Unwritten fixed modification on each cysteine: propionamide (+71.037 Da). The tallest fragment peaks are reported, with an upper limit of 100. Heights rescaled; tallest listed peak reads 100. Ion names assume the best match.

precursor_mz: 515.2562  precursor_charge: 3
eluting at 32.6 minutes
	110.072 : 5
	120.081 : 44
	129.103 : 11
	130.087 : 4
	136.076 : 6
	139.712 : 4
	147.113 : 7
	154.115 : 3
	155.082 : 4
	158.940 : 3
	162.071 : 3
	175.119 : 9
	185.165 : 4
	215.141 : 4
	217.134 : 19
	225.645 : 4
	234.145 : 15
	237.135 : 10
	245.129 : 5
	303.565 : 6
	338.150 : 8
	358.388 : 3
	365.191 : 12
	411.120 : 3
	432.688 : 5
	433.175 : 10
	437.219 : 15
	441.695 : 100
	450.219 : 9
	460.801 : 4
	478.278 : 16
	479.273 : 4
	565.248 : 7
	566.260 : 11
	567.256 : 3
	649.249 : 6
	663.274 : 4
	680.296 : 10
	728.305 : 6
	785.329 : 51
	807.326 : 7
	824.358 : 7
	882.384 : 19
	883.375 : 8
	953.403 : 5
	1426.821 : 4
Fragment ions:
175.12	y1
338.15	y2
437.22	y3
566.26	y4
824.36	y7
953.40	y8
237.14	b2
365.19	b3
478.28	b4
663.27	y5-17
807.33	y7-17
110.07	immonium H
Candidate: VHQILEGSNEVM(diox)R - 90%
Monoisotopic mass: 1542.7460 Da
Mass error: +0.5 ppm
Explained intensity: 21%
Source protein: Isobutyryl-CoA dehydrogenase, mitochondrial (ACAD8, Q0NXR6)
Protein's organism: Bos taurus
Neutral mass: 1542.747 Da
Residues whose order the peaks leave open: V1-H2, G7-N9

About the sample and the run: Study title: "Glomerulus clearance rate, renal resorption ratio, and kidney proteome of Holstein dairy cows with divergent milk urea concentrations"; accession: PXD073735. Organism: Bos taurus. The digesting enzyme was trypsin. The peptides were measured on Q Exactive HF.